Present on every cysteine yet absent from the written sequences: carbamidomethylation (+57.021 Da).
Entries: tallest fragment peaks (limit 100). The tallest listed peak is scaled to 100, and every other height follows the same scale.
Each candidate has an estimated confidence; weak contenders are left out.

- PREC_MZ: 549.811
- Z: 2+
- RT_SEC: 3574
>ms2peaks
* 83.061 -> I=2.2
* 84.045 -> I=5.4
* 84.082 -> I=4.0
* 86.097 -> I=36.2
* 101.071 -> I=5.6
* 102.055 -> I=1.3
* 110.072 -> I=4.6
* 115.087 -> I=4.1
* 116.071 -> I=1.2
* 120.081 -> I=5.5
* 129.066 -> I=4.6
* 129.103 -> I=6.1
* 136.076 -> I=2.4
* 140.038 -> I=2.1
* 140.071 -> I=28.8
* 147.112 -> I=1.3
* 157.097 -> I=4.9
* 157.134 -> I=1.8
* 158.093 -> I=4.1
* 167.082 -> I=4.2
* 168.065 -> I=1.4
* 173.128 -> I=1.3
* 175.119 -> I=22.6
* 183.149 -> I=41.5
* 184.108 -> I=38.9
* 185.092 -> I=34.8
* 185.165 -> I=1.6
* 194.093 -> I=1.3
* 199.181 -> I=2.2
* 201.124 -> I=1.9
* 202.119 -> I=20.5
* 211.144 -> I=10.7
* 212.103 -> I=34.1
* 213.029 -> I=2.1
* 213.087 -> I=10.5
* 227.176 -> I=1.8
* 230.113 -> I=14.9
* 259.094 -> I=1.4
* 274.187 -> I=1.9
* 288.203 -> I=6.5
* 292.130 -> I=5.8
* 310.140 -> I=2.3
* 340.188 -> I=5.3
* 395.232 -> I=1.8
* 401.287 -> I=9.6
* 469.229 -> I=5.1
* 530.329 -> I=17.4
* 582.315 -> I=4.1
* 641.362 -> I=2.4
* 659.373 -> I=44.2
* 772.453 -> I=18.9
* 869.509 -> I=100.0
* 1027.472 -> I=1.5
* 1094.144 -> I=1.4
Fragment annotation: 175.119 y1 +R | 288.203 y2 +I | 401.287 y3 +I | 530.329 y4 +E | 659.373 y5 +E | 772.453 y6 +I | 869.509 y7 +P | 230.113 b2 +QT | 158.093 y1-17 | 641.362 y5-18 | 212.103 b2-18 | 213.087 b2-17 | 310.140 b3-17 | 101.071 a1 | 202.119 a2 | 183.149 PI-28 internal | 199.181 II-28 internal | 211.144 PI internal | 227.176 II internal | 259.094 EE internal | 340.188 PIE internal | 469.229 PIEE internal | 582.315 PIEEI internal | 84.045 E-18 immonium | 86.097 L/I immonium | 102.055 E immonium
Candidate sequences:
1) QTPIEEIIR, secure
Modified residues: none
Chemical formula: C48H83N13O16
Monoisotopic mass: 1097.6081 Da
Explained intensity: 71%
Cleavages seen: 7 of 8
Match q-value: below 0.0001
Observed mass: 1097.607 Da
Residues the ladder does not order: Q1-T2

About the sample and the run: This one is from Microbacterium sp. Sample conditions: strain: HG3. Proteins were digested with trypsin. MS/MS acquired on Q Exactive HF.